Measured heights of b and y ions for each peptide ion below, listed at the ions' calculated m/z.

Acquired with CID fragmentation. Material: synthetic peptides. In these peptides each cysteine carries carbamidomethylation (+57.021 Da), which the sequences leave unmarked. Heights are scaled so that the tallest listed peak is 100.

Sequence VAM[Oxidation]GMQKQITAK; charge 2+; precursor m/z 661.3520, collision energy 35
218.150 8 y2
318.148 4 b3
319.198 22 y3
375.170 3 b4
432.282 13 y4
445.715 3 b8(2+)
474.271 4 y8(2+)
502.781 11 y9(2+)
506.210 8 b5
552.781 7 b10(2+)
560.340 18 y5
576.299 100 y10(2+)
611.818 49 y11(2+)
634.269 14 b6
688.435 17 y6
762.364 10 b7
816.494 19 y7
890.422 9 b8
947.534 11 y8
1003.506 32 b9
1004.556 45 y9
1104.554 15 b10
1151.591 5 y10
1175.591 24 b11

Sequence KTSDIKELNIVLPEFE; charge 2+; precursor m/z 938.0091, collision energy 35
295.129 6 y2
317.182 1 b3
424.171 1 y3
432.209 4 b4
458.261 1 b8(2+)
515.282 1 b9(2+)
521.224 65 y4
545.293 3 b5
621.359 1 b11(2+)
634.308 28 y5
673.388 3 b6
677.901 3 b12(2+)
722.408 1 y12(2+)
726.427 3 b13(2+)
733.377 4 y6
779.922 2 y13(2+)
790.948 18 b14(2+)
802.430 2 b7
823.438 1 y14(2+)
846.461 2 y7
864.483 15 b15(2+)
915.515 7 b8
960.504 1 y8
1029.557 4 b9
1073.588 2 y9
1142.642 16 b10
1202.630 2 y10
1241.710 32 b11
1330.725 2 y11
1354.794 100 b12
1443.809 6 y12
1451.847 1 b13
1558.836 1 y13
1580.889 1 b14
1645.868 1 y14
1727.958 1 b15
1746.916 1 y15

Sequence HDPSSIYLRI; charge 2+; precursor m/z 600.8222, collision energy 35
253.093 49 b2
288.203 1 y2
339.221 1 y5(2+)
350.146 1 b3
401.287 1 y3
426.253 1 y7(2+)
437.178 1 b4
474.779 2 y8(2+)
524.210 1 b5
532.293 2 y9(2+)
535.275 4 b9(2+)
564.350 5 y4
637.294 1 b6
677.434 2 y5
764.466 2 y6
800.357 1 b7
851.499 2 y7
913.441 1 b8
948.551 100 y8
1063.578 10 y9
1069.542 1 b9

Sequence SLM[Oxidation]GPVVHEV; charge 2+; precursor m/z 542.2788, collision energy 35
201.123 5 b2
247.129 1 y2
340.192 1 y6(2+)
348.159 5 b3
384.188 17 y3
405.180 5 b4
419.218 1 b8(2+)
442.221 100 y8(2+)
483.256 23 y4
483.739 23 b9(2+)
498.763 4 y9(2+)
502.233 1 b5
582.325 1 y5
601.301 3 b6
679.377 17 y6
700.370 6 b7
736.399 53 y7
837.429 2 b8
883.434 26 y8
966.471 1 b9
996.518 1 y9

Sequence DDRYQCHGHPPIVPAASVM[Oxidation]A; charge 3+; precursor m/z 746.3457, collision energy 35
231.061 1 b2
237.090 8 y2
275.616 1 b4(2+)
336.159 2 y3
387.162 1 b3
419.661 1 b6(2+)
423.191 1 y4
488.191 1 b7(2+)
494.228 1 y5
550.226 1 b4
565.265 1 y6
585.231 5 b9(2+)
633.757 3 b10(2+)
662.318 11 y7
678.284 2 b5
682.283 1 b11(2+)
700.361 1 y14(2+)
738.826 2 b12(2+)
761.386 1 y8
780.377 1 y15(2+)
788.360 24 b13(2+)
836.886 1 b14(2+)
838.315 1 b6
844.406 1 y16(2+)
872.405 6 b15(2+)
874.470 1 y9
907.923 28 b16(2+)
971.523 1 y10
975.374 1 b7
1000.973 100 b18(2+)
1003.988 1 y18(2+)
1061.501 1 y19(2+)
1068.576 1 y11
1074.491 1 b19(2+)
1169.454 1 b9
1205.635 1 y12
1262.656 1 y13
1266.507 1 b10
1363.560 1 b11
1476.644 1 b12
1575.712 1 b13
1743.802 1 b15

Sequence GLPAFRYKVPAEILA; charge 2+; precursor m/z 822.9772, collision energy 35
268.166 1 b3
316.223 1 y3
339.203 1 b4
403.221 1 b7(2+)
445.266 1 y4
467.269 1 b8(2+)
486.271 1 b5
502.295 1 y9(2+)
516.303 1 y5
516.803 1 b9(2+)
565.329 1 b10(2+)
580.345 14 y10(2+)
600.848 2 b11(2+)
613.356 31 y6
642.372 9 b6
653.880 1 y11(2+)
665.369 7 b12(2+)
689.398 1 y12(2+)
712.424 12 y7
721.911 43 b13(2+)
737.924 31 y13(2+)
778.453 56 b14(2+)
794.466 1 y14(2+)
805.436 6 b7
840.519 1 y8
933.531 27 b8
1003.582 2 y9
1032.599 100 b9
1129.652 1 b10
1159.683 5 y10
1200.689 4 b11
1306.752 1 y11
1329.731 3 b12
1377.789 1 y12
1442.815 1 b13
1474.842 1 y13
1555.900 1 b14

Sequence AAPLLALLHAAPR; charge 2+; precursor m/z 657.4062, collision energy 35
240.134 2 b3
272.172 14 y2
343.209 12 y3
353.218 3 b4
389.240 1 y7(2+)
414.246 16 y4
424.759 1 y8(2+)
466.302 7 b5
481.301 5 y9(2+)
486.305 1 b10(2+)
521.824 27 b11(2+)
537.340 14 b6
551.305 37 y5
570.350 3 b12(2+)
586.369 100 y11(2+)
650.424 7 b7
664.389 19 y6
763.508 16 b8
777.473 19 y7
848.510 25 y8
900.567 14 b9
961.594 10 y9
971.604 18 b10
1042.641 18 b11
1074.678 2 y10
1139.693 1 b12
1171.731 2 y11
1242.768 1 y12

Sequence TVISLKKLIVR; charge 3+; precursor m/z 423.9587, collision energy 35
175.119 1 y1
194.139 1 y3(2+)
201.123 7 b2
250.681 1 y4(2+)
274.187 1 y2
314.207 1 b3
314.729 1 y5(2+)
321.713 1 b6(2+)
378.776 1 y6(2+)
385.760 1 b7(2+)
387.271 2 y3
401.239 1 b4
435.318 1 y7(2+)
442.302 1 b8(2+)
478.834 6 y8(2+)
498.844 1 b9(2+)
500.355 2 y4
514.324 1 b5
535.376 100 y9(2+)
548.379 1 b10(2+)
584.911 2 y10(2+)
628.450 1 y5
642.419 1 b6
756.545 1 y6
770.513 1 b7
869.629 1 y7
883.598 1 b8
956.661 1 y8
996.682 1 b9

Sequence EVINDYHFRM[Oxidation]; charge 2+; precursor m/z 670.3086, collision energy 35
229.118 10 b2
322.154 18 y2
342.202 3 b3
385.176 6 y5(2+)
436.201 1 b7(2+)
442.690 5 y6(2+)
456.245 2 b4
469.223 46 y3
499.711 29 y7(2+)
556.253 100 y8(2+)
571.272 10 b5
587.786 35 b9(2+)
606.282 74 y4
734.336 4 b6
769.345 41 y5
871.394 25 b7
884.372 25 y6
998.415 38 y7
1018.463 13 b8
1111.499 12 y8
1174.564 3 b9
1210.567 1 y9

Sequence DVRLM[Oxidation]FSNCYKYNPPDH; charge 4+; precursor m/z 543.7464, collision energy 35
156.077 3 y1
186.106 1 b3(2+)
215.103 4 b2
233.108 4 y4(2+)
271.104 1 y2
290.130 1 y5(2+)
290.808 1 y7(3+)
316.165 9 b5(2+)
345.163 1 y8(3+)
368.156 3 y3
371.204 5 b3
371.661 5 y6(2+)
389.699 5 b6(2+)
398.506 4 y9(3+)
433.215 29 b7(2+)
435.709 2 y7(2+)
436.521 9 y10(3+)
465.209 27 y4
465.531 27 y11(3+)
477.557 8 b11(3+)
484.288 7 b4
490.237 27 b8(2+)
514.554 19 y12(3+)
517.241 24 y8(2+)
531.911 16 b12(3+)
563.566 2 y13(3+)
569.925 13 b13(3+)
570.252 13 b9(2+)
579.252 2 y5
597.256 19 y9(2+)
601.261 8 y14(3+)
602.276 8 b14(3+)
631.323 16 b5
651.784 3 b10(2+)
653.294 58 y15(3+)
654.277 100 y10(2+)
672.970 14 b16(3+)
686.317 3 y16(3+)
697.793 19 y11(2+)
715.831 17 b11(2+)
742.315 2 y6
771.328 18 y12(2+)
778.392 8 b6
797.363 5 b12(2+)
844.845 2 y13(2+)
854.385 6 b13(2+)
865.424 3 b7
870.410 1 y7
901.387 1 y14(2+)
951.437 1 b15(2+)
979.438 1 y15(2+)
979.467 1 b8
1008.951 1 b16(2+)
1033.474 1 y8
1139.497 1 b9
1193.504 1 y9
1302.561 1 b10

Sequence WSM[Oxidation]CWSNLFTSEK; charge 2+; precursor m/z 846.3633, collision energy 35
274.119 2 b2
276.155 3 y2
363.187 22 y3
421.154 8 b3
463.235 1 y8(2+)
464.235 47 y4
556.275 1 y9(2+)
581.185 10 b4
611.304 59 y5
636.290 6 y10(2+)
709.808 100 y11(2+)
724.388 30 y6
753.324 18 y12(2+)
767.264 17 b5
838.430 67 y7
854.296 1 b6
925.463 100 y8
968.339 5 b7
1081.423 14 b8
1111.542 58 y9
1228.491 14 b9
1271.573 53 y10
1329.539 7 b10
1416.571 3 b11
1418.608 10 y11
1505.640 6 y12
1545.614 9 b12

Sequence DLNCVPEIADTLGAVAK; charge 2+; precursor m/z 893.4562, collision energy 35
317.218 1 y3
343.161 1 b3
387.721 1 y8(2+)
388.255 1 y4
423.240 1 y9(2+)
445.277 2 y5
479.782 1 y10(2+)
503.192 4 b4
544.303 1 y11(2+)
558.361 2 y6
592.830 1 y12(2+)
602.260 14 b5
642.364 1 y13(2+)
659.409 1 y7
699.313 1 b6
722.379 1 y14(2+)
774.436 4 y8
779.401 3 y15(2+)
828.356 1 b7
835.943 1 y16(2+)
845.473 10 y9
941.440 3 b8
958.557 2 y10
1012.477 2 b9
1087.599 1 y11
1127.504 1 b10
1184.652 100 y12
1228.551 1 b11
1283.721 6 y13
1341.635 1 b12
1398.657 1 b13
1443.751 2 y14
1469.694 1 b14
1557.794 1 y15
1568.762 2 b15
1639.800 1 b16

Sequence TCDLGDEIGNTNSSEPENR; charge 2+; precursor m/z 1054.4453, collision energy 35
377.113 5 b3
418.204 1 y3
490.197 4 b4
515.257 98 y4
517.231 1 y9(2+)
547.218 1 b5
574.252 1 y10(2+)
644.300 17 y5
659.305 1 y12(2+)
662.245 8 b6
723.826 1 y13(2+)
731.332 17 y6
781.340 1 y14(2+)
791.288 11 b7
809.851 1 y15(2+)
818.364 22 y7
866.393 7 y16(2+)
904.372 36 b8
923.906 6 y17(2+)
932.407 24 y8
961.393 5 b9
1003.921 1 y18(2+)
1033.454 20 y9
1075.436 5 b10
1147.497 16 y10
1176.484 7 b11
1204.519 100 y11
1290.527 7 b12
1317.603 26 y12
1377.559 5 b13
1446.646 16 y13
1464.591 4 b14
1561.672 5 y14
1593.633 38 b15
1618.694 14 y15
1690.686 1 b16
1731.778 4 y16
1819.729 2 b17
1846.805 2 y17
1933.772 3 b18

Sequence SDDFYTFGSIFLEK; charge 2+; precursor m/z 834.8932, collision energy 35
276.155 4 y2
318.093 11 b3
389.239 11 y3
397.226 1 y7(2+)
465.162 13 b4
521.284 1 y9(2+)
536.308 35 y4
628.225 32 b5
649.392 12 y5
676.350 1 y11(2+)
729.273 20 b6
733.864 2 y12(2+)
736.424 23 y6
791.377 1 y13(2+)
793.445 93 y7
876.341 22 b7
933.362 9 b8
940.514 58 y8
1020.395 4 b9
1041.562 100 y9
1133.479 8 b10
1204.625 47 y10
1280.547 8 b11
1351.693 6 y11
1393.631 7 b12
1466.720 1 y12
1522.674 8 b13